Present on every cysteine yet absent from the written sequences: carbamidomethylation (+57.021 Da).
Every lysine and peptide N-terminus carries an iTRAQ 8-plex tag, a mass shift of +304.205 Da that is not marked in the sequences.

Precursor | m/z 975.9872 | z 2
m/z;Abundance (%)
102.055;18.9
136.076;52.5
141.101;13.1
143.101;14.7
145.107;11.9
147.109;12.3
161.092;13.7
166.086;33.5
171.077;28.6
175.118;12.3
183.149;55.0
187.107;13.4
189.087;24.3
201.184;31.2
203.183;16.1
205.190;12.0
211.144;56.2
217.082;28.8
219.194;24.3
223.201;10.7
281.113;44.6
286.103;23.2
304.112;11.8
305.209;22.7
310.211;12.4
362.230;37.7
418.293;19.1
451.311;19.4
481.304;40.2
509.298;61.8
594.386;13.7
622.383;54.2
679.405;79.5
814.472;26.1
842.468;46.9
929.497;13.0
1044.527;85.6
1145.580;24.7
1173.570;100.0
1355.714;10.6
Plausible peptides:
1. GFLGYSDEPLVSTDF	0.99
Formula: C83[13C]7H131N18[15N]O29 | Mass error: +1.7 ppm | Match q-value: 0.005
What each peak is: 102.055 -> imm(E); 136.076 -> imm(Y); 161.092 -> internal ST-CO; 166.086 -> y1+; 171.077 -> internal ST-H2O; 183.149 -> internal PL-CO; 187.107 -> internal VS; 189.087 -> internal ST; 211.144 -> internal PL; 217.082 -> internal TD; 281.113 -> y2+; 286.103 -> internal STD-H2O; 304.112 -> internal STD; 305.209 -> whole tag; 310.211 -> internal PLV; 362.230 -> b1+; 481.304 -> a2+; 509.298 -> b2+; 594.386 -> a3+; 622.383 -> b3+; 679.405 -> b4+; 814.472 -> a5+; 842.468 -> b5+; 929.497 -> b6+; 1044.527 -> b7+; 1145.580 -> a8+; 1173.570 -> b8+

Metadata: The sample material stems from Phaeodactylum tricornutum. Experimental condition: material: cells. Proteolysis was carried out with trypsin. Instrument of acquisition: LTQ Orbitrap Velos.